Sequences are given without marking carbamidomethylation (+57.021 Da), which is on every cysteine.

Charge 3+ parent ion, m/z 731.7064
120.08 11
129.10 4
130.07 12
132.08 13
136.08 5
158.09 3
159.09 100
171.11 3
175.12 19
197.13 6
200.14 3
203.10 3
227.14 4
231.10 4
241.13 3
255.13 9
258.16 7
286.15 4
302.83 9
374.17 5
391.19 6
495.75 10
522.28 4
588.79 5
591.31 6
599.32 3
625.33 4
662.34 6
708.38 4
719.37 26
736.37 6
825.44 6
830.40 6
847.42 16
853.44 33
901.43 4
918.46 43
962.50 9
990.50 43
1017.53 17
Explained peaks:
y(1)-NH3 158.09
W immonium 159.09
int. VA 171.11
y(1) 175.12
a(2) 227.14
b(2) 255.13
y(2)-H2O 286.15
y(3)-NH3 374.17
y(3) 391.19
b(8)++ 495.75
int. RVEH 522.28
b(9)++ 588.79
y(5) 591.31
b(5) 625.33
y(6) 662.34
y(7) 719.37
a(7) 825.44
y(8)-NH3 830.40
y(8) 847.42
b(7) 853.44
y(9)-NH3 901.43
y(9) 918.46
a(8) 962.50
b(8) 990.50
y(10) 1017.53
Candidate: [Delta:H(2)C(2)]-LDVDRVEHWVAQGATVSER - probable, 90%
Modifications: an acetaldehyde adduct on the N-terminus | Calculated mass: 2192.0974 Da | Intensity explained: 81% | Protein: Small ribosomal subunit protein bS16 (rpsP, B4EUW4) | Protein's organism: Proteus mirabilis | Residues the ladder does not order: L1-D2, V3-R5, V6-E7, T15-V16, S17-E18

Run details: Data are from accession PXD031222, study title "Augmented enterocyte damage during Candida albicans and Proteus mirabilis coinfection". Species listed for the study: Candida albicans and Proteus mirabilis HI4320. Sample conditions: strain: HI4320; medium: KBM cell culture medium; treatment: none (unconditioned medium); time: 5 h. Proteins were proteolysed with trypsin. These spectra were measured on Q Exactive HF.